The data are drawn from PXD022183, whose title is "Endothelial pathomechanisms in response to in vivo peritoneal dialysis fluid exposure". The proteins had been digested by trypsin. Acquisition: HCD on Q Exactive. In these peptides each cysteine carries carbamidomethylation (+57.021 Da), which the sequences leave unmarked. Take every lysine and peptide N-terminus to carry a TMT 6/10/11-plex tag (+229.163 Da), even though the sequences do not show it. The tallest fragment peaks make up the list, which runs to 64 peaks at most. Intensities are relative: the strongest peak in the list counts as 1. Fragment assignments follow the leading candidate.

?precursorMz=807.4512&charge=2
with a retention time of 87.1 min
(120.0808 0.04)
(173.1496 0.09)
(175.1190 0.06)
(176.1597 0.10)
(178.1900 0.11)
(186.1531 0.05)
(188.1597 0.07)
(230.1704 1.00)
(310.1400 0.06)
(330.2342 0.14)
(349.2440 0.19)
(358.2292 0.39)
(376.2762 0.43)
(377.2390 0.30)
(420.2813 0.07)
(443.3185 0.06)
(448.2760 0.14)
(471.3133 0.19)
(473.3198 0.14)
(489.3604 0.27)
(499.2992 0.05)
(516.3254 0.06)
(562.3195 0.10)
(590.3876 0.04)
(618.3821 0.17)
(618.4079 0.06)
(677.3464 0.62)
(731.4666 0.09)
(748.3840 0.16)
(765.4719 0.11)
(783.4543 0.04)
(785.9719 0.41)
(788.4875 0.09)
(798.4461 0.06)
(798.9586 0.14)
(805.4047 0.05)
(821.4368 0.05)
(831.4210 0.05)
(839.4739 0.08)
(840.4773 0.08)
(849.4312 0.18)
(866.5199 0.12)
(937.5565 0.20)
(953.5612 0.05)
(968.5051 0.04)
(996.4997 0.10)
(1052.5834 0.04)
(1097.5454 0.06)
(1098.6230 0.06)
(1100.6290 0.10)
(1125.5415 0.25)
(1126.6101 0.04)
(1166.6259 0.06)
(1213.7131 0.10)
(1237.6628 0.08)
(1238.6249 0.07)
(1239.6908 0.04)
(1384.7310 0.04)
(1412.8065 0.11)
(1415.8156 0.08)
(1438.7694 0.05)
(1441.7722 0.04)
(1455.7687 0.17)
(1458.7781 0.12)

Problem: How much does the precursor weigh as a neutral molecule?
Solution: It is 1612.888 Da, since (m/z − 1.00728) × 2 gives that value.

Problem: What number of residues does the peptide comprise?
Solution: Peptide length = 10 residues.

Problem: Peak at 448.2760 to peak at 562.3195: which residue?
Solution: With a residue mass of 114.0429, asparagine (N) matches the gap of 114.0435.

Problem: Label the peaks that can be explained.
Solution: y1+ +K = 376.2762, y2+ +I = 489.3604, y3+ +E = 618.4079, y4+ +F = 765.4719, y5+ +T = 866.5199, y6+ +A = 937.5565, y7+ +D = 1052.5834, y8+ +N = 1166.6259, y9+ +A = 1237.6628, b1+ +F = 377.2390, b2+ +A = 448.2760, b3+ +N = 562.3195, b4+ +D = 677.3464, b5+ +A = 748.3840, b6+ +T = 849.4312, b7+ +F = 996.4997, b8+ +E = 1125.5415, b9+ +I = 1238.6249, b6-H2O+ = 831.4210, a1+ = 349.2440, a2+ = 420.2813, a6+ = 821.4368, a7+ = 968.5051, a8+ = 1097.5454, parent-H2O++ = 798.4461, imm F = 120.0808, whole tag = 230.1704

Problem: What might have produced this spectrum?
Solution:
* FANDATFEIK	very strong, 99%

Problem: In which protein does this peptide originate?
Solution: Pyruvate dehydrogenase E1 component subunit alpha, somatic form, mitochondrial (PDHA1, P08559), residues 30 to 39.

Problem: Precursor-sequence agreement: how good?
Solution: Error +0.7 ppm vs. calculated m/z 807.4506.

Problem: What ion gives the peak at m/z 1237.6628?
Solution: It is y9+ at m/z 1237.6628: the last 9 residues (ANDATFEIK), charge 1+.